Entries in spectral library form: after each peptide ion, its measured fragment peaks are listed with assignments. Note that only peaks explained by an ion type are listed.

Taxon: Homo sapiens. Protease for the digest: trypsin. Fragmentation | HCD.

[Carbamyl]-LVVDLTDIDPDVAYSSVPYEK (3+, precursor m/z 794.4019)
129.102 ... 0.40 = a1 | 136.075 ... 0.35 = immonium Y |
147.112 ... 0.12 = y1 | 157.097 ... 0.80 = b1 |
159.113 ... 0.24 = internal SV-CO | 187.107 ... 0.21 = internal SV |
201.123 ... 0.21 = internal DL-CO | 207.112 ... 0.10 = internal AY-CO |
213.087 ... 0.23 = internal DP | 217.081 ... 0.09 = internal TD |
228.170 ... 0.10 = a2 | 229.118 ... 0.21 = internal DL |
235.107 ... 0.10 = internal AY | 256.165 ... 1.00 = b2 |
258.144 ... 0.08 = y2-H2O | 276.155 ... 0.09 = y2 |
286.139 ... 0.23 = internal DVA | 312.155 ... 0.17 = internal PDV |
314.171 ... 0.20 = internal VVD | 328.113 ... 0.10 = internal DPD |
330.165 ... 0.10 = internal DLT | 355.234 ... 0.24 = b3 |
383.190 ... 0.08 = internal PDVA | 390.165 ... 0.11 = internal PYE |
427.182 ... 0.12 = internal DPDV | 427.254 ... 0.08 = internal VVDL |
439.217 ... 0.06 = y3 | 445.192 ... 0.19 = internal DLTD |
470.261 ... 0.37 = b4 | 518.258 ... 0.07 = y4-H2O |
536.270 ... 0.97 = y4 | 583.345 ... 0.12 = b5 |
635.342 ... 0.09 = y5 | 677.829 ... 0.08 = y12^2 |
722.372 ... 0.14 = y6 | 809.402 ... 0.31 = y7 |
972.463 ... 0.26 = y8 | 1043.500 ... 0.26 = y9 |
1354.651 ... 0.18 = y12 | 1469.675 ... 0.09 = y13
Probability: 0.90

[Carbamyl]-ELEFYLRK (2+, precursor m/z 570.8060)
120.081 ... 0.85 = immonium F | 129.102 ... 0.33 = y1-H2O |
130.086 ... 0.14 = y1-NH3 | 136.076 ... 1.00 = immonium Y |
145.061 ... 0.25 = a1 | 147.113 ... 0.23 = y1 |
173.056 ... 0.87 = b1 | 215.139 ... 0.29 = internal LE-CO |
225.123 ... 0.09 = internal LE-H2O | 243.133 ... 0.22 = internal LE |
258.143 ... 0.08 = a2 | 286.139 ... 0.29 = b2 |
303.213 ... 0.09 = y2 | 363.719 ... 0.08 = y5^2 |
415.181 ... 0.12 = b3 | 416.298 ... 0.14 = y3 |
419.234 ... 0.14 = y6-H2O^2 | 484.782 ... 0.14 = y7^2 |
562.295 ... 0.09 = parent-NH3^2 | 579.363 ... 0.32 = y4 |
726.430 ... 0.58 = y5 | 855.472 ... 0.41 = y6 |
968.557 ... 0.19 = y7
Probability: 0.90

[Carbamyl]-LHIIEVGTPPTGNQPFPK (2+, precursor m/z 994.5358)
120.081 ... 0.14 = immonium F | 129.102 ... 0.10 = a1 |
130.086 ... 0.05 = y1-NH3 | 147.113 ... 0.08 = y1 |
223.155 ... 0.07 = internal HI-CO | 226.155 ... 0.04 = y2-H2O |
244.166 ... 0.22 = y2 | 251.150 ... 0.17 = internal HI |
294.156 ... 1.00 = b2 | 364.234 ... 0.15 = internal HII |
379.245 ... 0.08 = a3 | 407.240 ... 0.82 = b3 |
488.287 ... 0.16 = y4 | 493.276 ... 0.06 = b9-H2O^2 |
520.325 ... 0.32 = b4 | 595.281 ... 0.09 = internal PPTGNQ |
649.367 ... 0.47 = b5 | 661.346 ... 0.08 = y13-H2O^2 |
748.436 ... 0.20 = b6 | 805.460 ... 0.10 = b7 |
888.494 ... 0.10 = b8-H2O | 916.496 ... 0.05 = y17^2 |
985.518 ... 0.07 = y9 | 1065.545 ... 0.05 = y10-NH3 |
1082.563 ... 0.67 = y10 | 1183.611 ... 0.10 = y11 |
1240.631 ... 0.34 = y12 | 1321.684 ... 0.05 = y13-H2O |
1339.700 ... 0.15 = y13 | 1468.743 ... 0.15 = y14 |
1581.829 ... 0.17 = y15 | 1694.908 ... 0.05 = y16
Probability: 0.90